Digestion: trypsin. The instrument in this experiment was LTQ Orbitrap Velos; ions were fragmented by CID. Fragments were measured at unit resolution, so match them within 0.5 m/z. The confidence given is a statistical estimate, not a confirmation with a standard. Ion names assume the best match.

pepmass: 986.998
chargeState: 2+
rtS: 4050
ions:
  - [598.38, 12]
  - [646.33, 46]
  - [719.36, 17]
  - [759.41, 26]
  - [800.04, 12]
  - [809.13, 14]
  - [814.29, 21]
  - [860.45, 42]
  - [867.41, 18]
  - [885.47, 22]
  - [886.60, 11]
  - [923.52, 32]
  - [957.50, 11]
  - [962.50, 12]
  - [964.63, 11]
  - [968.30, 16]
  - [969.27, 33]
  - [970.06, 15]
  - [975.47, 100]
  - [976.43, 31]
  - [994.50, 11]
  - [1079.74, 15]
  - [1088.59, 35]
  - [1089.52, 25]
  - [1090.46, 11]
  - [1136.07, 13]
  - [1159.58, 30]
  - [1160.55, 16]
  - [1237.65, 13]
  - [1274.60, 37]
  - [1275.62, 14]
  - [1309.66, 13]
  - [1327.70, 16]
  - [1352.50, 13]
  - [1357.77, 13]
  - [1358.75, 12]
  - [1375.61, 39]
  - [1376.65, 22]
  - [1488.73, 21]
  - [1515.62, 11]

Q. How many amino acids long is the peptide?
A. 18 residues long.

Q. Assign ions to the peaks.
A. y5 646.33; y6 +L 759.41; y7 +T 860.45; y8 +D 975.47; y9 +I 1088.59; y10 +A 1159.58; y11 +D 1274.60; y12 +T 1375.61; y13 +L 1488.73; y14++ +Q 809.13; b6 598.38; b8 +TD 814.29; b9 +A 885.47; b13 1327.70; y8-H2O 957.50; y14-H2O++ 800.04; b9-H2O 867.41; b13-H2O 1309.66; b9 isotope 886.60; y8 isotope 976.43; y9 isotope 1089.52; y10 isotope 1160.55; y11 isotope 1275.62; y12 isotope 1376.65

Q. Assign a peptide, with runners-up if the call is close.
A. GGEIQLTDAIDTLNQTQR
Est. probability: 0.99

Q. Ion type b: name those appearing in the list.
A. b6, b8, b9 and b13.

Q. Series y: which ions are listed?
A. y5, y6, y7, y8, y9, y10, y11, y12, y13 and y14.